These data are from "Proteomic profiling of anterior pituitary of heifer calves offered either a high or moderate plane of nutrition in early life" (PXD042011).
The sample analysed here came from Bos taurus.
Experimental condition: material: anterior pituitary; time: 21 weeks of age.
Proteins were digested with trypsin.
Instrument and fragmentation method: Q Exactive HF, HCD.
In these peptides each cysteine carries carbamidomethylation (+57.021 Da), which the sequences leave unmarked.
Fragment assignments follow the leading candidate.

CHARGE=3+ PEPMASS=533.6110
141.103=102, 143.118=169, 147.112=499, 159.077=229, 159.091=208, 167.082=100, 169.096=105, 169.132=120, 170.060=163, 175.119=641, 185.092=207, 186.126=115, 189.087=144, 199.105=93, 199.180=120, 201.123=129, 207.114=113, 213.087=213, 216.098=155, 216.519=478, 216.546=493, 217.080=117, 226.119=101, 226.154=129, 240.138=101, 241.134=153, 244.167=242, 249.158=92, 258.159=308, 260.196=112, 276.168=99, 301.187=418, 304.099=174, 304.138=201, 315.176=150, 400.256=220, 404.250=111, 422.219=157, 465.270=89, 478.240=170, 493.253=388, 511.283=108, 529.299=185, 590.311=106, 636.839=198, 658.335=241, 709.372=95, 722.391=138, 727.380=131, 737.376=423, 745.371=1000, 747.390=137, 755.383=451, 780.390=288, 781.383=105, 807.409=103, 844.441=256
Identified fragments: 141.103 [internal-AP-CO], 147.112 [y1], 159.077 [a2], 169.096 [internal-AP], 189.087 [internal-SE-CO], 217.080 [internal-SE], 226.154 [y2-H2O], 244.167 [y2], 301.187 [y3], 400.256 [y4], 422.219 [b4-H2O], 493.253 [b5-H2O], 511.283 [y5-H2O], 529.299 [y5], 590.311 [b6-H2O], 658.335 [y6], 737.376 [b7-H2O], 745.371 [y7], 755.383 [b7], 844.441 [y8]
Rank 1: EGPRAPFVSEEVGPK - 0.99
Elemental formula: C71H111N19O23
Calculated monoisotopic mass: 1597.8100 Da
Precursor error: +0.7 ppm
Share of listed intensity explained: 46%
Bond coverage: 8 of 14
From protein: MAP kinase-activating death domain protein (MADD, A0AAA9S059)
Organism: Bos taurus